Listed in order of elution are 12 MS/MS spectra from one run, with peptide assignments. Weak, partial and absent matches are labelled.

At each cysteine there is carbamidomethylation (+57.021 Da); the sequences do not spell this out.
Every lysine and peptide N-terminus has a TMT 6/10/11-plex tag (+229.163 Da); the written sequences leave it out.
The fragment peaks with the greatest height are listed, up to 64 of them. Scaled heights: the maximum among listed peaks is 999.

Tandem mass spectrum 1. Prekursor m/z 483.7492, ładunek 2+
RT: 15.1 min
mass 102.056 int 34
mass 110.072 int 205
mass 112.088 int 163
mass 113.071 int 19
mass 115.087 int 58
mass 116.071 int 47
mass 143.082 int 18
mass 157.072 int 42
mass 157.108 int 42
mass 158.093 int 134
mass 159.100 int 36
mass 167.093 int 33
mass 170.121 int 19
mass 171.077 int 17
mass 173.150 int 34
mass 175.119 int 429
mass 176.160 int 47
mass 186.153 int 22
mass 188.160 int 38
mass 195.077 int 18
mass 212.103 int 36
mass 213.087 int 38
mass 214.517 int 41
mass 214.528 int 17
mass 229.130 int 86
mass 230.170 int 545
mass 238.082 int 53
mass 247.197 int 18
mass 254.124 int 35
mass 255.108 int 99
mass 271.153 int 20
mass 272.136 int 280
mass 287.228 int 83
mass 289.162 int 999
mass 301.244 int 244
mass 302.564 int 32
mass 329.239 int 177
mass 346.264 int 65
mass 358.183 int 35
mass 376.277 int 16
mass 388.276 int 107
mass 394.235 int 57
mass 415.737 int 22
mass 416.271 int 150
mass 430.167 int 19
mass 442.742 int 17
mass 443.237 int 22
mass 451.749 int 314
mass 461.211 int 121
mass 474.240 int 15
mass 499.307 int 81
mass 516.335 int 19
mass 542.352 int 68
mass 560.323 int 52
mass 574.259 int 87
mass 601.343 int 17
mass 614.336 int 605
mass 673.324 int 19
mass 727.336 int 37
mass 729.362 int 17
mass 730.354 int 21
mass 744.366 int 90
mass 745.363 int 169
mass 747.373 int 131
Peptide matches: unassigned

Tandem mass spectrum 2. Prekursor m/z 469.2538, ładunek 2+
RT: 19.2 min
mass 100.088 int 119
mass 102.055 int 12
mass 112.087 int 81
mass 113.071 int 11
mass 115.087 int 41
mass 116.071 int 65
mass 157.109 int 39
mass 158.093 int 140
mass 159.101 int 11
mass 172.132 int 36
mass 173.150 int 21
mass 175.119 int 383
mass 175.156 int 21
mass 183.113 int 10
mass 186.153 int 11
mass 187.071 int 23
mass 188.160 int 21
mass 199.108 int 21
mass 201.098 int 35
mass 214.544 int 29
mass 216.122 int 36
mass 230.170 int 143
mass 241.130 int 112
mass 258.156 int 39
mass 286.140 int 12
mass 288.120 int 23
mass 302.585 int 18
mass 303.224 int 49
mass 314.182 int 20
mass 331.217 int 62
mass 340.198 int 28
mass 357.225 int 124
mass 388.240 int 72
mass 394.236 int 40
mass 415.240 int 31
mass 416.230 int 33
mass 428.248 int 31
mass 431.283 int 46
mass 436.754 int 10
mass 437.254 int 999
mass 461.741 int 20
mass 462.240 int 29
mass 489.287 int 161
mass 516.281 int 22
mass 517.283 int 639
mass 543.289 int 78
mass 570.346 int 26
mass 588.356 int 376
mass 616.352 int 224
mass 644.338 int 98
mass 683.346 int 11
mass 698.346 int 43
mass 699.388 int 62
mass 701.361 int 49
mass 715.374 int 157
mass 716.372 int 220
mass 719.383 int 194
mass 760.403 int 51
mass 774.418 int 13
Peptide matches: no peptide assigned

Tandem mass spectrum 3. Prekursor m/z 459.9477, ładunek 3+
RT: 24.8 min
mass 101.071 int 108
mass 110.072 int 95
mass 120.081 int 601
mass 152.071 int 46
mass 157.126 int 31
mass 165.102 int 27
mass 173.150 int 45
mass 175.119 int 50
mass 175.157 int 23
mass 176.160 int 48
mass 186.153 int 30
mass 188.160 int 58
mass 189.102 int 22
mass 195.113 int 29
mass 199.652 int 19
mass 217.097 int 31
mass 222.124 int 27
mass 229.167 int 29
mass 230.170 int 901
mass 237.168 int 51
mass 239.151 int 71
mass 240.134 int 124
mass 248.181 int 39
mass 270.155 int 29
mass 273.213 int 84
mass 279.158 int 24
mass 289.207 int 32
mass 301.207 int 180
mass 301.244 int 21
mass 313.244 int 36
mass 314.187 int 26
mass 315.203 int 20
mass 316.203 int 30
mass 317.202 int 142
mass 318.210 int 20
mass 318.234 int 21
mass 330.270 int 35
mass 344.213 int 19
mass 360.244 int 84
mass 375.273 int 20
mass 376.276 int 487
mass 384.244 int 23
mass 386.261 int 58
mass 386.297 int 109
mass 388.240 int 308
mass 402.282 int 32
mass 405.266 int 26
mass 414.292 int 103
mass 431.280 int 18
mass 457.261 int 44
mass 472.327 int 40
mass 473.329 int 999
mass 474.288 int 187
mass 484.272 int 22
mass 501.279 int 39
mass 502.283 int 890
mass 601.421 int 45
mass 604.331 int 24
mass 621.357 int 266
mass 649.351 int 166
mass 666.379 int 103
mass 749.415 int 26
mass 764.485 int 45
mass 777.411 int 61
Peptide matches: no confident match

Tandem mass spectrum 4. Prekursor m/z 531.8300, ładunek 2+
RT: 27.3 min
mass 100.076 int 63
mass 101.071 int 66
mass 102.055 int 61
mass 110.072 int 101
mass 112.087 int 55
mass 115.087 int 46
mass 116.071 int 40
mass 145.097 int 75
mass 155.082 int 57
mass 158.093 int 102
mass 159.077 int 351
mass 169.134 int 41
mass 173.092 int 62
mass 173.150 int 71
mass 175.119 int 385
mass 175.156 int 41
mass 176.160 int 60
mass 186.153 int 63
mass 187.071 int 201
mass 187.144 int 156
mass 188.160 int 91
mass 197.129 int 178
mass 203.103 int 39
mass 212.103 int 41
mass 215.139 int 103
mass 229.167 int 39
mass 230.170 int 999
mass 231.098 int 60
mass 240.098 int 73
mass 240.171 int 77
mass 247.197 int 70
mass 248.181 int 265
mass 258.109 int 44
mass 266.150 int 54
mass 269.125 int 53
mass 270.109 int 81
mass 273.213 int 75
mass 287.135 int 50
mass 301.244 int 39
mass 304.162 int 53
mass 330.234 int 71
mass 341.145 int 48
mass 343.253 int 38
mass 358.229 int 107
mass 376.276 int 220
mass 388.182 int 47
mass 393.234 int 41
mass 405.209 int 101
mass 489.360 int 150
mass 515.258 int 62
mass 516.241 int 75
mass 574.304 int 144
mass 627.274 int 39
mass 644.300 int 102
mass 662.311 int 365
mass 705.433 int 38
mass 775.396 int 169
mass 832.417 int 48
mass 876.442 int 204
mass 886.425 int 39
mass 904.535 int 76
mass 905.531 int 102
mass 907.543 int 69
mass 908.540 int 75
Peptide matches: none found

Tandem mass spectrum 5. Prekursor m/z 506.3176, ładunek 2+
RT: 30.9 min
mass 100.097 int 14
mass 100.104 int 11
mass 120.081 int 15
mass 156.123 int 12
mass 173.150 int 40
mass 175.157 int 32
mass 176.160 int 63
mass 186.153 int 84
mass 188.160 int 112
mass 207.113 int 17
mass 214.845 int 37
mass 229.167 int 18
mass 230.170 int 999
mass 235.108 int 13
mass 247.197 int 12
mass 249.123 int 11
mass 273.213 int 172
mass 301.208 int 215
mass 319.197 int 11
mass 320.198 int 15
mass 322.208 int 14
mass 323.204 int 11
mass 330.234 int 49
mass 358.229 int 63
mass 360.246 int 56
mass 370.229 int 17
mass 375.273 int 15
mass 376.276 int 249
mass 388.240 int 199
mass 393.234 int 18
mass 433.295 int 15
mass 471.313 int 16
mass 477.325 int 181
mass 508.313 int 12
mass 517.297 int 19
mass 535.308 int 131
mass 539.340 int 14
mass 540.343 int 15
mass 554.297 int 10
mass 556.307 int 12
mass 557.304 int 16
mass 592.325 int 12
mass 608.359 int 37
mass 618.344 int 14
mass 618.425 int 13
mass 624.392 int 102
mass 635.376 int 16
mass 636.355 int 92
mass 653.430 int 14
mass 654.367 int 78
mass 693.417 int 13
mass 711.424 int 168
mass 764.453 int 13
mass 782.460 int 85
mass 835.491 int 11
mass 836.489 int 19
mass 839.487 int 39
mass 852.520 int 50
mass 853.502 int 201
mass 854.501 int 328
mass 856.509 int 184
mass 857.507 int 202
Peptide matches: no reliable match

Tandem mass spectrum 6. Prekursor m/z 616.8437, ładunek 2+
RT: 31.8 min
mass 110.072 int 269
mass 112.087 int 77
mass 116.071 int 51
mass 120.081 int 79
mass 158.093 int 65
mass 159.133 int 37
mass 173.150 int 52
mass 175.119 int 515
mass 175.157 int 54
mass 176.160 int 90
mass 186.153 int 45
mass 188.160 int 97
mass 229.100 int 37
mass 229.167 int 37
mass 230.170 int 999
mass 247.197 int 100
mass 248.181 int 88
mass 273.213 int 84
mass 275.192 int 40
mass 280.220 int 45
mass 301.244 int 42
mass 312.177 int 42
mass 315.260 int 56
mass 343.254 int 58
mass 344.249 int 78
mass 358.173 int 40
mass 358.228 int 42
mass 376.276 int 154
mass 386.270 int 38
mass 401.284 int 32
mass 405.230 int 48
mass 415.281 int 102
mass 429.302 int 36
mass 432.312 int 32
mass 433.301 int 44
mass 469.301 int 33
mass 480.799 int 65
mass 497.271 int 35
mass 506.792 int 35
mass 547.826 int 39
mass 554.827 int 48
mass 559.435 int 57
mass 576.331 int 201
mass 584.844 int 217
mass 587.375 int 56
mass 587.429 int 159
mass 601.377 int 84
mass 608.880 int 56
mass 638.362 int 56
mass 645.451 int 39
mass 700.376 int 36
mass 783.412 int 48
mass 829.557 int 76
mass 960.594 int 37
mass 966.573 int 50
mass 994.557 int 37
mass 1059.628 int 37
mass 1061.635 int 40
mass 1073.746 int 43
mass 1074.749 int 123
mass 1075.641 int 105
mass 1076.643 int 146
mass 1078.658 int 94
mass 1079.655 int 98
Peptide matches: no reliable match

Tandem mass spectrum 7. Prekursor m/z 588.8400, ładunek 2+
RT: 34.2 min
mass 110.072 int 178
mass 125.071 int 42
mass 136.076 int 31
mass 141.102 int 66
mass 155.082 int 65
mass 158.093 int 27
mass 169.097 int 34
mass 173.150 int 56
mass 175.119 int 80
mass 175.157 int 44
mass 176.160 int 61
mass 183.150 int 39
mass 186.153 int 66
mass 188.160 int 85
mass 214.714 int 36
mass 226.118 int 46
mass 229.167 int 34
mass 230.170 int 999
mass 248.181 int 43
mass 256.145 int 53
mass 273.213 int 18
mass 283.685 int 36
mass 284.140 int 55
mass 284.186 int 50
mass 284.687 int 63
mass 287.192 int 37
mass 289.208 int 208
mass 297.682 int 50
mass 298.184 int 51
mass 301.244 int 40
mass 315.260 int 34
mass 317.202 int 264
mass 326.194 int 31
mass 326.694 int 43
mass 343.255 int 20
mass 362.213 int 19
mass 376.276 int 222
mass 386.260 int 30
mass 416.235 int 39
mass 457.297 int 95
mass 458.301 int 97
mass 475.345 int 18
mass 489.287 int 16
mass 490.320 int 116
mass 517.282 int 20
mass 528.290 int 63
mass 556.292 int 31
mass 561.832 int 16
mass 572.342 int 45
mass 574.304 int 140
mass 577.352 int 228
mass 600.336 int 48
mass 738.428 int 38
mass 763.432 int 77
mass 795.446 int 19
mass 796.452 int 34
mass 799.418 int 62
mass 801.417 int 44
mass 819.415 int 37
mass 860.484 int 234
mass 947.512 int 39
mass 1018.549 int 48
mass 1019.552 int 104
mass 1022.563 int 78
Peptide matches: unassigned
Several fragments fit a peptide of similar m/z: GETGPAGPAGPIGPAGAR (3+, m/z 587.99): 175.119 y1, 416.235 b2, 517.282 b3, 528.290 y6, 574.304 b4, 738.428 y8, 795.446 y9, 799.418 b7

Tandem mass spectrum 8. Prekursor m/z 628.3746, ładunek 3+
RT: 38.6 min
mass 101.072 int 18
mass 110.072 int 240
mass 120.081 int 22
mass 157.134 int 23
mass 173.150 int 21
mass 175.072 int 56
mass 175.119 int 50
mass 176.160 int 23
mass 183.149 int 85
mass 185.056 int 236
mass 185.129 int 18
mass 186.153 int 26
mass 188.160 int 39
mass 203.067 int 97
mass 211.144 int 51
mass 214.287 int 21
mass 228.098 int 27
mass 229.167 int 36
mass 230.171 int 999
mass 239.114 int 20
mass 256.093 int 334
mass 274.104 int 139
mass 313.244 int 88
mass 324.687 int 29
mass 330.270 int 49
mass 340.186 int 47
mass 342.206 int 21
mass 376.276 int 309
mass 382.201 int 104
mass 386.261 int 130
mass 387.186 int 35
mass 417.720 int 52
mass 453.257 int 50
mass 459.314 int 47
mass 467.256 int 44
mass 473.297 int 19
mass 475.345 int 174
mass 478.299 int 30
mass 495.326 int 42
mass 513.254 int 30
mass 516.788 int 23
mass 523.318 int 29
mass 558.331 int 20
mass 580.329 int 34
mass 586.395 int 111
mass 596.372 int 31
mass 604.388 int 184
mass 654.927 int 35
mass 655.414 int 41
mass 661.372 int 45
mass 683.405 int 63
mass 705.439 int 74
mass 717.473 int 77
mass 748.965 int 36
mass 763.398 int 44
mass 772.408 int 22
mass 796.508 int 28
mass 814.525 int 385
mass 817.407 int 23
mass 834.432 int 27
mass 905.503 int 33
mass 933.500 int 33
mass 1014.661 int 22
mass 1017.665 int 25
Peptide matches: unidentified

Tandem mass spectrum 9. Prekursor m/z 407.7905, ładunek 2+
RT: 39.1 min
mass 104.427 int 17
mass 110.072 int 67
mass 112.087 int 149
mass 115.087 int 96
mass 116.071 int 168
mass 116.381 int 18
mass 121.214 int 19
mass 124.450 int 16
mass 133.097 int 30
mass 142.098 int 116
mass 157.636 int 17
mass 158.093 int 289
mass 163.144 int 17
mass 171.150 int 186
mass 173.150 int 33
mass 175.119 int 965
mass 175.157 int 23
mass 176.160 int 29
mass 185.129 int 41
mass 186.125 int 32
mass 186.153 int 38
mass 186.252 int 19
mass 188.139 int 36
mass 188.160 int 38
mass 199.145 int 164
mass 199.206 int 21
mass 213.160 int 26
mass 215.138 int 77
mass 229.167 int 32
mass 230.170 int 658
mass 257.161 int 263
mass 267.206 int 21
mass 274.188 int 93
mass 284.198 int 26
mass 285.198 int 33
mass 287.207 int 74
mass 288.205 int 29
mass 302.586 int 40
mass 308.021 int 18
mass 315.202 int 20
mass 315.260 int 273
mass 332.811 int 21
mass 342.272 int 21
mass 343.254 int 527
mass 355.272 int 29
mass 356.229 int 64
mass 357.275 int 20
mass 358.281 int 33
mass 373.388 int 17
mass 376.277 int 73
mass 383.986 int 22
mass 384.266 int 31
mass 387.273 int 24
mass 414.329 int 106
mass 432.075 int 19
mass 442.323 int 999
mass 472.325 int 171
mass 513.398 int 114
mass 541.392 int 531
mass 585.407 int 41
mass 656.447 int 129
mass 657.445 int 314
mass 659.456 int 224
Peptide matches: unidentified

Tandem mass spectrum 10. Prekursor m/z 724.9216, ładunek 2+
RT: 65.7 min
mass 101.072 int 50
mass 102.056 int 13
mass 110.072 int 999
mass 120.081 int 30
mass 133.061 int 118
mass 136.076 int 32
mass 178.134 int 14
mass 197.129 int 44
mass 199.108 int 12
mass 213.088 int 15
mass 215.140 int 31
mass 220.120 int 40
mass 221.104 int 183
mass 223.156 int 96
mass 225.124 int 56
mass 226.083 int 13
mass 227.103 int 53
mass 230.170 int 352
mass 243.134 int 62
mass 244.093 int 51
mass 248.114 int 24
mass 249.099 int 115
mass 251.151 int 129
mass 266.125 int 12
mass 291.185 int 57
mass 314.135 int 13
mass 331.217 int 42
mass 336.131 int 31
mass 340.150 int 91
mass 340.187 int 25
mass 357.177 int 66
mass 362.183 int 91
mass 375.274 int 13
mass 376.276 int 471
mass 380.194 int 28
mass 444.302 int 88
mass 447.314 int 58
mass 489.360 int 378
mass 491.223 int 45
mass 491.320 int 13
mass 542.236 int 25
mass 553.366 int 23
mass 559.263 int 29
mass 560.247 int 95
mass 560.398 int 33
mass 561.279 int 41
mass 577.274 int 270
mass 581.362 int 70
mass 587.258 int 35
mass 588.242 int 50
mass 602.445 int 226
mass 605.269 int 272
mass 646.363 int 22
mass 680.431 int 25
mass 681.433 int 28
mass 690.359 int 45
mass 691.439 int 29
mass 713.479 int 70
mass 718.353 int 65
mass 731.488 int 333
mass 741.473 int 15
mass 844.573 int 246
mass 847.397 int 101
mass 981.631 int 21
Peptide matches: unknown

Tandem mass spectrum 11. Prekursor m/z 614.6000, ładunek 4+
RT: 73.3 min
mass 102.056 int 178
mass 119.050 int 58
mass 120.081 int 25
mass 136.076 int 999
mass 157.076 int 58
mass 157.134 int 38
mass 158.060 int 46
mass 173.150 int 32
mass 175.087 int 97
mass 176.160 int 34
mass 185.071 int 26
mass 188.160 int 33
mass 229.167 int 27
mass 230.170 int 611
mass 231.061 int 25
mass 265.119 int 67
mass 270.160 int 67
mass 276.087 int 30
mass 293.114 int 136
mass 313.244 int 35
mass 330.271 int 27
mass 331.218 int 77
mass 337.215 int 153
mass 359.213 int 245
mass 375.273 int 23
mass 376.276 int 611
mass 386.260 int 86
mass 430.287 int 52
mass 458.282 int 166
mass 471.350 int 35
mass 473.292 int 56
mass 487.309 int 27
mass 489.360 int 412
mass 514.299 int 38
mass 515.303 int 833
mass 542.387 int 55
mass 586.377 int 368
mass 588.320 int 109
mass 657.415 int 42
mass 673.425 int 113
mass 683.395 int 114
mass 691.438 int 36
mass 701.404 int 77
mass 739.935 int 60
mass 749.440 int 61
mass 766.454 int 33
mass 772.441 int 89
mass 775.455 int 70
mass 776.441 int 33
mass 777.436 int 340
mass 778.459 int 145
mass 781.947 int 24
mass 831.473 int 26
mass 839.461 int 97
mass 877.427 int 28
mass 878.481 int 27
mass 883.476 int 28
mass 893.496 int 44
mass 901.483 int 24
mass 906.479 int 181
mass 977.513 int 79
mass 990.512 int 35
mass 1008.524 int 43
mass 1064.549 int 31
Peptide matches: none found

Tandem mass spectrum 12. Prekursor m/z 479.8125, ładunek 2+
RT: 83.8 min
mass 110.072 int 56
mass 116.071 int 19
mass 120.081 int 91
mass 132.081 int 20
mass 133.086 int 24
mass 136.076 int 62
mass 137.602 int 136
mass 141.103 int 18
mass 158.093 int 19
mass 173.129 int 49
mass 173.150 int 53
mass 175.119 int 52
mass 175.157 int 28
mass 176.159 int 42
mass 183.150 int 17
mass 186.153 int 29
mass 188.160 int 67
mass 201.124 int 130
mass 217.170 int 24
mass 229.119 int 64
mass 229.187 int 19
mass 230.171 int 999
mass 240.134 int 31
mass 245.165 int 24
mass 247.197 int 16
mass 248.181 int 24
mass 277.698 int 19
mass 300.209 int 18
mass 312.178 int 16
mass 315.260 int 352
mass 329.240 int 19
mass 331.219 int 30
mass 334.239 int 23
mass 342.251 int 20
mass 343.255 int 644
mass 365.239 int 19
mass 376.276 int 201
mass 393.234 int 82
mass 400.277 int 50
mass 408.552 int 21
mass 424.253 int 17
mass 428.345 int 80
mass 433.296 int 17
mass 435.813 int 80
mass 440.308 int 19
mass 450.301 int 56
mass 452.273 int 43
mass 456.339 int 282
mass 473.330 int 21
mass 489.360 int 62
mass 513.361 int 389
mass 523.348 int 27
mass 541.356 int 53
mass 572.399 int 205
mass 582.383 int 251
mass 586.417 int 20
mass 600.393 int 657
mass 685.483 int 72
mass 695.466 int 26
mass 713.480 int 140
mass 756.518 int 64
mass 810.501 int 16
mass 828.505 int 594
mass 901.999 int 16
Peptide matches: unidentified

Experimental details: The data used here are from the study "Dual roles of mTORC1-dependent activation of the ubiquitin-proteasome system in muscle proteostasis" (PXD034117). The sample was obtained from Mus musculus. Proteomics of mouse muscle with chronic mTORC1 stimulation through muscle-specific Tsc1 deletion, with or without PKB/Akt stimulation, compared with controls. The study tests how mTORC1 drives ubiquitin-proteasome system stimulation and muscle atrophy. Sample details: material: skeletal muscle. The proteins underwent trypsin digestion. Spectrometer: Q Exactive HF.